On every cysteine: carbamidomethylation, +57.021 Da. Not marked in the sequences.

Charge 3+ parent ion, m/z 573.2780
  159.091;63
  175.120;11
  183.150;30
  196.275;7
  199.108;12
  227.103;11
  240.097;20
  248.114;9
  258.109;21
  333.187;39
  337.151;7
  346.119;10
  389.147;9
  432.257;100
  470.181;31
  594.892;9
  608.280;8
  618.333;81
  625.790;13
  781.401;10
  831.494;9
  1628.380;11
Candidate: EQPLPEENYWVSAR
Match confidence: confident, 99%
Molecular formula: C77H112N20O25
Calculated mass: 1716.8107 Da
Cleavages seen: 7 of 13
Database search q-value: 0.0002
Species: Caenorhabditis elegans
Order taken from the database: E1-Q2, P3-L4, P5-N8, S12-A13
Fragment annotation:
175.120 y1
333.187 y3
432.257 y4
618.333 y5
781.401 y6
625.790 y10(2+)
258.109 b2
240.097 b2-18
337.151 b3-18
199.108 int(PE-28)
227.103 int(PE)
159.091 imm W

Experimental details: Origin (species): Caenorhabditis elegans. Sample details: material: whole worm lysate, RNA bait pulldown; time: gravid adult; medium: NGM plates with E. coli HB101. Enzyme used for proteolysis: trypsin. The data come from Q Exactive. The peak lists were processed by MaxQuant, which moves fragments of known charge to their 1+ m/z.